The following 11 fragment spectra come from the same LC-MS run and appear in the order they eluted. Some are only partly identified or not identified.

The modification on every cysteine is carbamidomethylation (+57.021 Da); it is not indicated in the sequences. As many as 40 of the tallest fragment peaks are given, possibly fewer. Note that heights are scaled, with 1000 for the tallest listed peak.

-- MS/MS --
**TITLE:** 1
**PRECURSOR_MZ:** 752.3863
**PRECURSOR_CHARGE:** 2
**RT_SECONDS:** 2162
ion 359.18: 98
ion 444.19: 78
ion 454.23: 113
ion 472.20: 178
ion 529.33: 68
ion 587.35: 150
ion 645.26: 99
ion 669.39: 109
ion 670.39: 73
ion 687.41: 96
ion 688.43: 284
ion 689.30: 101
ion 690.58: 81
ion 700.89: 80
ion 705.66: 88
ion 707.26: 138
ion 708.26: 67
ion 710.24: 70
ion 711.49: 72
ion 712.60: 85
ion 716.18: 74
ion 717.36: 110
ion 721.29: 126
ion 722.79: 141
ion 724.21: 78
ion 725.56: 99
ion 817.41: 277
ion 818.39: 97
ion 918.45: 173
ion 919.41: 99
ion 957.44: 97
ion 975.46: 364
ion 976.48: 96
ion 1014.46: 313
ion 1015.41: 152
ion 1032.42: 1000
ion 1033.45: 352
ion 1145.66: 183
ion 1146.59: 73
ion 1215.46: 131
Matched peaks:
- b(4), 359.18
- a(5), 444.19
- b(5)-H2O, 454.23
- b(5), 472.20
- b(6), 529.33
- y(6), 587.35
- b(8), 687.41
- y(7), 688.43
- y(7) isotope, 689.30
- y(15)^2, 717.36
- y(8), 817.41
- y(8) isotope, 818.39
- y(9), 918.45
- y(9) isotope, 919.41
- y(10)-H2O, 957.44
- y(10), 975.46
- y(10) isotope, 976.48
- y(11)-H2O, 1014.46
- y(11)-H2O isotope, 1015.41
- y(11), 1032.42
- y(11) isotope, 1033.45
- y(12), 1145.66
- y(12) isotope, 1146.59
- b(13), 1215.46
Leading candidate: ATDALGGTETAQVAAK
Assignment confidence: 99%
Not ruled out: none in contention
Explained intensity: 76% | Cleavages seen: 9 of 15 | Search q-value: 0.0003 | Order not fixed by the main ion series: T2-A4, A11-V13, A14-K16

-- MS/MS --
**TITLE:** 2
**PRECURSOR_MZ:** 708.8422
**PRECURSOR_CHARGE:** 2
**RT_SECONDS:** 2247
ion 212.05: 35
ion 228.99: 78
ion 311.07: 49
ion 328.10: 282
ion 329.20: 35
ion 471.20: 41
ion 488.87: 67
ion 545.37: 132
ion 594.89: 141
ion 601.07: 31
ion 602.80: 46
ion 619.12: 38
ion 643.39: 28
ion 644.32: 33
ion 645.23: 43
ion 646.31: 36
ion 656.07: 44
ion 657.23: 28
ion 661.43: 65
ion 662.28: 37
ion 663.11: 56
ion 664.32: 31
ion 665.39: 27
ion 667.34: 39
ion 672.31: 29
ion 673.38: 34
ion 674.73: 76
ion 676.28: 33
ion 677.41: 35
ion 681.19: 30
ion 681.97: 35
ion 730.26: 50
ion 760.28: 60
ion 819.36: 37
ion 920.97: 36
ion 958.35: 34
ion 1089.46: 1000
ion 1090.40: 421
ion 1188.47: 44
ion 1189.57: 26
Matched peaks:
- b(2)-NH3, 212.05
- b(2), 228.99
- b(3)-NH3, 311.07
- b(3), 328.10
- y(9)^2, 545.37
- y(10)^2, 594.89
- y(5), 646.31
- b(6), 657.23
- y(6), 760.28
- y(9), 1089.46
- y(9) isotope, 1090.40
- y(10), 1188.47
- y(10) isotope, 1189.57
Leading candidate: NNVPTMNQEELK
Assignment confidence: 90%
Not ruled out: none in contention
Explained intensity: 68% | Cleavages seen: 4 of 11 | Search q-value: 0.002 | Order not fixed by the main ion series: P4-M6, Q8-K12

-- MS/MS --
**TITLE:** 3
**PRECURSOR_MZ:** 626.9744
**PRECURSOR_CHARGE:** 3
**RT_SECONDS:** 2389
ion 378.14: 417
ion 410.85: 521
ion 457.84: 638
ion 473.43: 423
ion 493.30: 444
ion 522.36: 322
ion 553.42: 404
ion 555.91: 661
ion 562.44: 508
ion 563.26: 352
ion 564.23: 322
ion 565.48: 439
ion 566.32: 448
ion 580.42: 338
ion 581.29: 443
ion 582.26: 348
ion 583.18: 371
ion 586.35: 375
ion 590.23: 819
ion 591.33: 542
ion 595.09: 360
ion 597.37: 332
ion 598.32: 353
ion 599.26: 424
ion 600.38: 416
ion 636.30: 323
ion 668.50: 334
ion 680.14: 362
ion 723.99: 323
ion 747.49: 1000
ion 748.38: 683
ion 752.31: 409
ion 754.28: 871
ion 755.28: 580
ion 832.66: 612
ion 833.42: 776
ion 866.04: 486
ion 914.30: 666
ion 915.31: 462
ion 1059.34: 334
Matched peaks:
- y(6), 636.30
- b(10), 1059.34
Leading candidate: DVGLSTHFSDSPGPHVAR
Assignment confidence: 60%
Not ruled out: another sequence or form 40%

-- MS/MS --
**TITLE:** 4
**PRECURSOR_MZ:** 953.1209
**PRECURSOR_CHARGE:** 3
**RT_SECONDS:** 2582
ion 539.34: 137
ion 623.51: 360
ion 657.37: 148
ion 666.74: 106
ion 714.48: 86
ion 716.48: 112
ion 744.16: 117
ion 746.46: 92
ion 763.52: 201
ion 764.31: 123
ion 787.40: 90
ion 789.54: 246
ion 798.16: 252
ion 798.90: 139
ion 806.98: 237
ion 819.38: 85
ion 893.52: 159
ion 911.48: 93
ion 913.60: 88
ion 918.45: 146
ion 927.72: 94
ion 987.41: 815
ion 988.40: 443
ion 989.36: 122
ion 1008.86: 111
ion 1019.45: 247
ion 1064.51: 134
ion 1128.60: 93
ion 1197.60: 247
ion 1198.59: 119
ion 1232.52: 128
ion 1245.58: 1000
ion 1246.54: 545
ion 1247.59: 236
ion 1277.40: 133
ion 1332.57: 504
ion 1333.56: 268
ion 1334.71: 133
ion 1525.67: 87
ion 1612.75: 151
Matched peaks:
- y(12)^2, 623.51
- y(13)^2, 666.74
- y(14)-H2O^2, 714.48
- y(7), 746.46
- b(14)^2, 763.52
- b(15)^2, 806.98
- b(9), 987.41
- b(9) isotope, 988.40
- y(10), 1019.45
- b(11), 1197.60
- b(11) isotope, 1198.59
- y(12), 1245.58
- y(12) isotope, 1246.54
- b(24)^2, 1277.40
- y(13), 1332.57
- y(13) isotope, 1333.56
- b(14), 1525.67
- b(15), 1612.75
Leading candidate: AEERDNSGQPITNLSPEDGTEAQLSAK
Assignment confidence: 90%
Not ruled out: none in contention
Explained intensity: 65% | Cleavages seen: 7 of 26 | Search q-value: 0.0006 | Order not fixed by the main ion series: A1-Q9, P10-I11, T12-L14, P16-E17, D18-T20, E21-L24, S25-K27

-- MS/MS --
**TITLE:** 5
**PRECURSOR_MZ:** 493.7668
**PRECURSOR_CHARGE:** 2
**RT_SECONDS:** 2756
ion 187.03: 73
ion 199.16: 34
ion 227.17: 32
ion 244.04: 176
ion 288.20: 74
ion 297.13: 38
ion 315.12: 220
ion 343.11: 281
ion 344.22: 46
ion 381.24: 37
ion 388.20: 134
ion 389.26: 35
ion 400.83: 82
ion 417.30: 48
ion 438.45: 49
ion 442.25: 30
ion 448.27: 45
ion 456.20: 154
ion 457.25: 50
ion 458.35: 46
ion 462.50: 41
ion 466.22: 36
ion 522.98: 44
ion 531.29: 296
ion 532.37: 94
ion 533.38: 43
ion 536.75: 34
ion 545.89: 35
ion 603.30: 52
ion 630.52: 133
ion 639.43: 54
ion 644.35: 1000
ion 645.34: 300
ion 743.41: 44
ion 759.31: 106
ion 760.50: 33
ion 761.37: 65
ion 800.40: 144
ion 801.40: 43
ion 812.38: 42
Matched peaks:
- b(2), 187.03
- b(3), 244.04
- y(2), 288.20
- a(4), 315.12
- b(4), 343.11
- y(7)^2, 400.83
- y(3), 417.30
- b(5), 456.20
- b(5) isotope, 457.25
- y(4), 531.29
- y(4) isotope, 532.37
- y(5), 644.35
- y(5) isotope, 645.34
- y(6), 743.41
- y(7), 800.40
- y(7) isotope, 801.40
- b(8), 812.38
Leading candidate: DAGVLNEIR
Assignment confidence: 99%
Not ruled out: none in contention
Explained intensity: 72% | Cleavages seen: 7 of 8 | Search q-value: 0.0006 | Order not fixed by the main ion series: D1-A2

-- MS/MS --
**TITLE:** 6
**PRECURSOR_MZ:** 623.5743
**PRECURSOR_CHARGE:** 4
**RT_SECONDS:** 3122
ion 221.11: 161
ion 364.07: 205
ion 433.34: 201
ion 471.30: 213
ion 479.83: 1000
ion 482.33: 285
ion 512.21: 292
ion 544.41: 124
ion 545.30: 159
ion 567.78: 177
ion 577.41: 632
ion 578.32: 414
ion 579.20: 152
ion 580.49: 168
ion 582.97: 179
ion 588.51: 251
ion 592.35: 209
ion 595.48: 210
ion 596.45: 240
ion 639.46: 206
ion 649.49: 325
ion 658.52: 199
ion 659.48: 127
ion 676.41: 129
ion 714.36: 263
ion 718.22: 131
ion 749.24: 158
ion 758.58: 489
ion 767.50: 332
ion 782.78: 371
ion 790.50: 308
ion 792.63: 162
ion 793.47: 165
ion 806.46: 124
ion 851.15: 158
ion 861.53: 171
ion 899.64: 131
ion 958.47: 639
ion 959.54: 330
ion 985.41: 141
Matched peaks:
- y(9)^2, 479.83
- y(5), 577.41
- y(12)^2, 639.46
- b(13)-H2O^2, 649.49
- b(13)^2 or y(6)-H2O, 658.52
- y(6), 676.41
- b(15)-H2O^2, 758.58
- b(15)^2, 767.50
- y(7), 790.50
- y(8), 861.53
- b(18)-H2O^2, 899.64
- y(9), 958.47
- y(9) isotope, 959.54
Leading candidate: VETGTMKPGDVVTFAPANVTTEVK
Assignment confidence: 90%
Not ruled out: none in contention
Explained intensity: 47% | Cleavages seen: 6 of 23 | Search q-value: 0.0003 | Order not fixed by the main ion series: V1-V12, T13-A15, T20-K24

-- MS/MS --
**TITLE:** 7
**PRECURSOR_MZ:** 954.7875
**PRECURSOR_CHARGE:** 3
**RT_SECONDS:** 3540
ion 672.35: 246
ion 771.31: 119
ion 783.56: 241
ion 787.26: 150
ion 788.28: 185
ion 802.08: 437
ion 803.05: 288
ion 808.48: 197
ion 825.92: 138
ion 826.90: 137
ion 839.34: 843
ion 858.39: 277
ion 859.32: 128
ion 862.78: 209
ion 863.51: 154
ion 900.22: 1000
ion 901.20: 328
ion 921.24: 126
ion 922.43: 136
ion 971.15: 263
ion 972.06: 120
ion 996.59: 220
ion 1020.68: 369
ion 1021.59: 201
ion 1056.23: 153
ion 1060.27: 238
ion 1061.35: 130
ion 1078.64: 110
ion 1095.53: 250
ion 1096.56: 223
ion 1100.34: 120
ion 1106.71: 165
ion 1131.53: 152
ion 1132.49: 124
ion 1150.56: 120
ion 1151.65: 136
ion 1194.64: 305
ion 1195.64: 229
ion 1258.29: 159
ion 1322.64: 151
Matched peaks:
- y(5), 672.35
- y(13)^2, 771.31
- y(6), 787.26
- y(7), 858.39
- y(7) isotope, 859.32
- b(9), 996.59
- b(10)-NH3, 1078.64
- y(10), 1131.53
- y(10) isotope, 1132.49
- b(11), 1194.64
- b(11) isotope, 1195.64
Leading candidate: GVDIDRINLVVQFDM[+15.9949]ASDADSCLHR
Assignment confidence: 90%
Not ruled out: none in contention
Explained intensity: 22% | Cleavages seen: 7 of 24 | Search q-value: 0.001 | Order not fixed by the main ion series: G1-L9, F13-M15, A16-D18, S21-R25

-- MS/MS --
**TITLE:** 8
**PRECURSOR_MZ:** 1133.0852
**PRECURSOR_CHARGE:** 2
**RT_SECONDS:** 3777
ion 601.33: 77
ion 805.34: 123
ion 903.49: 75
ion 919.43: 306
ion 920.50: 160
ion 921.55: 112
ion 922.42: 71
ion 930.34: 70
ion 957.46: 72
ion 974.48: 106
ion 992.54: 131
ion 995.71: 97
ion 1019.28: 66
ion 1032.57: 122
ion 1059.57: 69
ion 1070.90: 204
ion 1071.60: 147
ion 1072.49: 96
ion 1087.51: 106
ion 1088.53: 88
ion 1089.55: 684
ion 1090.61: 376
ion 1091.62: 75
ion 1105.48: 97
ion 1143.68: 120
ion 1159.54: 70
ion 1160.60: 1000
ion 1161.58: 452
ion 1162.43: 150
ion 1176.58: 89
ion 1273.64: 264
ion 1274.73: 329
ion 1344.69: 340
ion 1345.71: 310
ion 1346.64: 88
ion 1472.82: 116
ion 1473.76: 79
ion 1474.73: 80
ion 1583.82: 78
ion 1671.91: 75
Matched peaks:
- y(5), 601.33
- y(7), 805.34
- b(9)-H2O, 903.49
- y(8), 919.43
- y(8) isotope, 920.50
- b(10)-H2O, 974.48
- b(10), 992.54
- y(20)^2, 995.71
- y(9), 1032.57
- y(21)^2, 1059.57
- y(10)-H2O, 1071.60
- b(11)-H2O, 1087.51
- b(11)-H2O isotope, 1088.53
- y(10), 1089.55
- y(10) isotope, 1090.61
- b(11), 1105.48
- b(12)-NH3, 1159.54
- y(11), 1160.60
- y(11) isotope, 1161.58
- b(12), 1176.58
- y(12), 1273.64
- y(13), 1344.69
- y(13) isotope, 1345.71
- b(14), 1346.64
- y(14), 1472.82
- y(14) isotope, 1473.76
- y(15)-NH3, 1583.82
- y(16), 1671.91
Leading candidate: FQSGSSAQQAIAGLNGFNILNK
Assignment confidence: 99%
Not ruled out: none in contention
Explained intensity: 80% | Cleavages seen: 12 of 21 | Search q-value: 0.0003 | Order not fixed by the main ion series: S3-S6, A7-Q8, G16-F17, N18-K22

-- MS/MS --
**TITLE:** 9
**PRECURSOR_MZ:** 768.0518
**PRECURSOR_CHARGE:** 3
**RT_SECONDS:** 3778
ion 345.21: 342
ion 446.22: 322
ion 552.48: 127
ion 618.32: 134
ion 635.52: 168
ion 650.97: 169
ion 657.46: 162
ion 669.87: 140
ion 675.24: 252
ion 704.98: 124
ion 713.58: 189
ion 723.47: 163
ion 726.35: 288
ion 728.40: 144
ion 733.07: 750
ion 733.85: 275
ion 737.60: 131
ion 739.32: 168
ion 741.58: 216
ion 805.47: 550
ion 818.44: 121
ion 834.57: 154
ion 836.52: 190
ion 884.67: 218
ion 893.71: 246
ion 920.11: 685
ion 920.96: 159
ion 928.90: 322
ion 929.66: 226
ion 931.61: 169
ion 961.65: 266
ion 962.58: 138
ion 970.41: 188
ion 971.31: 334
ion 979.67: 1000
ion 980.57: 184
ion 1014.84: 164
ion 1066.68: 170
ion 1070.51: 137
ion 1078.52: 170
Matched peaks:
- y(3), 345.21
- y(4), 446.22
- y(6), 618.32
- y(7), 675.24
- b(14)^2, 713.58
- b(16)-H2O^2, 805.47
- b(18)-H2O^2, 884.67
- b(18)^2, 893.71
- b(19)-H2O^2, 920.11
- b(19)^2, 928.90
- b(20)^2, 979.67
- b(11), 1066.68
- b(22)^2, 1078.52
Leading candidate: VQNAGVVVEAVEETTTGTATPTQ
Assignment confidence: 60%
Not ruled out: another sequence or form 40%

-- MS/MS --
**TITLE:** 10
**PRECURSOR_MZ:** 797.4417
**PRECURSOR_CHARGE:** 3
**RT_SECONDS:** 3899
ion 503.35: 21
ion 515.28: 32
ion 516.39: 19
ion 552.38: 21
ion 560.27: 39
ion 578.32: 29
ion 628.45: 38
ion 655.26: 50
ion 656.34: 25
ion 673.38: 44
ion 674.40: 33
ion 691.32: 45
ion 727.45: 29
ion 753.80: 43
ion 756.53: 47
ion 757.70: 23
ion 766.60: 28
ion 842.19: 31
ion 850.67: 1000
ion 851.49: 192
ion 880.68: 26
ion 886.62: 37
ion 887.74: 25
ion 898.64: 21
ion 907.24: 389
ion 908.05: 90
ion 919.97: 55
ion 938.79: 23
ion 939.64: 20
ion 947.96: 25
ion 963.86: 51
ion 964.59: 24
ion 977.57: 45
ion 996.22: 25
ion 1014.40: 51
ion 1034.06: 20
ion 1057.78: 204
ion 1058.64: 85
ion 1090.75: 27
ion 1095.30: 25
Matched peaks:
- y(4), 515.28
- b(5)-H2O, 560.27
- b(5), 578.32
- y(5), 628.45
- b(6)-H2O, 673.38
- b(6), 691.32
- y(6), 756.53
- y(6) isotope, 757.70
- y(14)^2, 850.67
- y(15)^2, 907.24
- y(18)^2, 1057.78
Leading candidate: FESTIIPPHQLEELQLNLIR
Assignment confidence: 90%
Not ruled out: none in contention
Explained intensity: 62% | Cleavages seen: 6 of 19 | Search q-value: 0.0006 | Order not fixed by the main ion series: F1-E2, S3-I5, P7-L14, N17-R20

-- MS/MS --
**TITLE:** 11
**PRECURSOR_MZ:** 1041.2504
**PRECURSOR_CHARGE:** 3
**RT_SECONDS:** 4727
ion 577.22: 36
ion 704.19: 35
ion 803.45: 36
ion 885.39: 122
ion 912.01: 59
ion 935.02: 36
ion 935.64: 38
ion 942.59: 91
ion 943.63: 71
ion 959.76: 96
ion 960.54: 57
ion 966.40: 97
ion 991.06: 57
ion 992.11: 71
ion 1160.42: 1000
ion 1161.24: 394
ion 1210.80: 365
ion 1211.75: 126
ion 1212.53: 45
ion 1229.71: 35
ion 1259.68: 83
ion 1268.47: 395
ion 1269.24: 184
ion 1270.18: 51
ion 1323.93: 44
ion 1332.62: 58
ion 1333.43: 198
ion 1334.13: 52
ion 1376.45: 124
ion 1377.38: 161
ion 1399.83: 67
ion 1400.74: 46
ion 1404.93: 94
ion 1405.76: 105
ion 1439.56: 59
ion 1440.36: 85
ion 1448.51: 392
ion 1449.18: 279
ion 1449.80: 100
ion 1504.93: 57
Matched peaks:
- b(8), 803.45
- y(8) or y(18)^2, 885.39
- y(19)^2, 935.02
- y(9), 942.59
- y(23)^2, 1160.42
- y(24)^2, 1210.80
- y(12), 1229.71
- y(25)-NH3^2 or y(25)-H2O^2, 1259.68
- y(25)^2, 1268.47
- y(26)-H2O^2, 1323.93
- y(26)^2, 1332.62
- y(27)^2, 1376.45
- y(14), 1399.83
- y(14) isotope, 1400.74
- y(28)^2, 1404.93
- y(29)^2, 1448.51
- y(30)^2, 1504.93
Leading candidate: ILSGSEDTPQLLVAAVQGLSSLGPVSVLDKK
Assignment confidence: 90%
Not ruled out: none in contention
Explained intensity: 55% | Cleavages seen: 12 of 30 | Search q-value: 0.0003 | Order not fixed by the main ion series: P9-L12, V13-Q17, G18-L19, S20-L22, G23-K31

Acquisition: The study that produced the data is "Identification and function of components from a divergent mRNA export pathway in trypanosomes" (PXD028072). This sample is of Trypanosoma cruzi Dm28c origin. Sample conditions: strain: Dm28c; treatment: pull-down bait TcSub2. Digestion of the proteins employed trypsin. The mass spectrometer was LTQ Orbitrap XL ETD. Expect fragment mass errors of up to 0.5 m/z.